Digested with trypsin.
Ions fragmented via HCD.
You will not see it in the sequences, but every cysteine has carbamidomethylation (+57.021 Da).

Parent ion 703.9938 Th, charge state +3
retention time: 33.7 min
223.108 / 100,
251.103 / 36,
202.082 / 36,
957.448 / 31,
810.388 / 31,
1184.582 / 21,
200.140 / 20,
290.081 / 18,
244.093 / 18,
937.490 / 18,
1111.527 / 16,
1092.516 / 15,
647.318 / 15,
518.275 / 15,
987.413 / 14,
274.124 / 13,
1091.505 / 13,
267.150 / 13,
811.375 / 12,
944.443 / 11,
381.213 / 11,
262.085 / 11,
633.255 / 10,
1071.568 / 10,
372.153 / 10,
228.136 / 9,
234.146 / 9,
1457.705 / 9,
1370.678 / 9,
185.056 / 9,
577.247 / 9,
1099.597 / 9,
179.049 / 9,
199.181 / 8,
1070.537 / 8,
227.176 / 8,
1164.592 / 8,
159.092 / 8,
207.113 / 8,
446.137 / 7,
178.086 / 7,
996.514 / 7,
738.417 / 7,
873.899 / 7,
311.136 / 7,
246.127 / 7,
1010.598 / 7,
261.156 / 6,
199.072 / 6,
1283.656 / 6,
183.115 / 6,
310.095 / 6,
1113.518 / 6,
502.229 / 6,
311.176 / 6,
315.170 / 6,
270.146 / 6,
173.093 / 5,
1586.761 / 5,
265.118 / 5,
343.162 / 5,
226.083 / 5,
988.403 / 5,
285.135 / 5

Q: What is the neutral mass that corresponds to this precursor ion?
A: A neutral mass of 2108.960 Da follows from (m/z − 1.00728) × 3.

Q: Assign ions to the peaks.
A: 234.146 [y2 +SK] | 381.213 [y3 +F] | 518.275 [y4 +H] | 647.318 [y5 +E] | 810.388 [y6 +Y] | 957.448 [y7 +F] | 1070.537 [y8 +I] | 1184.582 [y9 +N] | 1283.656 [y10 +V] | 1370.678 [y11 +S] | 1457.705 [y12 +S] | 1586.761 [y13 +E] | 873.899 [y14²⁺ +C] | 251.103 [b2 +SY] | 223.108 [a2] | 577.247 [int FYEH]

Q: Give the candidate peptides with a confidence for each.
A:
#1 SYICESSVNIFYEHFSK | very strong, 99%

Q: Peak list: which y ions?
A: y2, y3, y4, y5, y6, y7, y8, y9, y10, y11, y12, y13 and y14.

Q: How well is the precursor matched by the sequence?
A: Expected m/z 703.9911; deviation +3.9 ppm.

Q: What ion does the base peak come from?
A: m/z 223.108, ion a2, the first 2 residues (SY), charge 1+, minus CO.